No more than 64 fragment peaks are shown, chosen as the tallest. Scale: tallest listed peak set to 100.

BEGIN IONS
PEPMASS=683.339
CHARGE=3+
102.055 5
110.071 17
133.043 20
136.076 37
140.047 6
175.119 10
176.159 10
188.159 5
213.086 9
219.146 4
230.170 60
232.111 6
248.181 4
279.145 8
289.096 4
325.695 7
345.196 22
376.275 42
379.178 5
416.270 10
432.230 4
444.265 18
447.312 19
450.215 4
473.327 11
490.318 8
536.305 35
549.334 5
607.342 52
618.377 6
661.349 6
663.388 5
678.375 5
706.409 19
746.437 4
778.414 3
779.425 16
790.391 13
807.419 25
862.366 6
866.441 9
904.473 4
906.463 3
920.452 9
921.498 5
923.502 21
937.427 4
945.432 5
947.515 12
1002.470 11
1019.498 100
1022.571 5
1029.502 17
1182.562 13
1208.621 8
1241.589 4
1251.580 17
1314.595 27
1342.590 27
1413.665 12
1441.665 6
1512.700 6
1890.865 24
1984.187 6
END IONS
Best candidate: [+229.1629]-YREEPDYC[+57.0215]VAC[+57.0215]K[+229.1629] (0.99)
Matched intensity: 67% | From protein: Sjoegren syndrome/scleroderma autoantigen 1 homolog (NEMVEDRAFT_v1g206858, A7S4X2) | Taxon: Nematostella vectensis | Measured neutral mass: 2046.995 Da | Residues whose order the peaks leave open: Y1-R2
Assignments: Imm-E = 102.055; Imm-C(cam) = 133.043; Imm-Y = 136.076; PD internal = 213.086; whole tag = 230.170; y4-NH3++ = 345.196; y1 = 376.275; y2 = 536.305; b2 = 549.334; y3 = 607.342; b3-NH3 = 661.349; b3 = 678.375; y4 = 706.409; a4 = 779.425; b4-NH3 = 790.391; b4 = 807.419; y5 = 866.441; b5 = 904.473; b6-NH3 = 1002.470; b6 = 1019.498; y6 = 1029.502; b7 = 1182.562; y8 = 1241.589; a8 = 1314.595; b8 = 1342.590; a9 = 1413.665; b9 = 1441.665; b10 = 1512.700

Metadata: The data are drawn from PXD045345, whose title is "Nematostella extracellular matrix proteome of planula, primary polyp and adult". Species of origin: Nematostella vectensis. Experimental condition: material: decellularized mesoglea (extracellular matrix). Protein digestion was performed with trypsin. These spectra were measured on Q Exactive.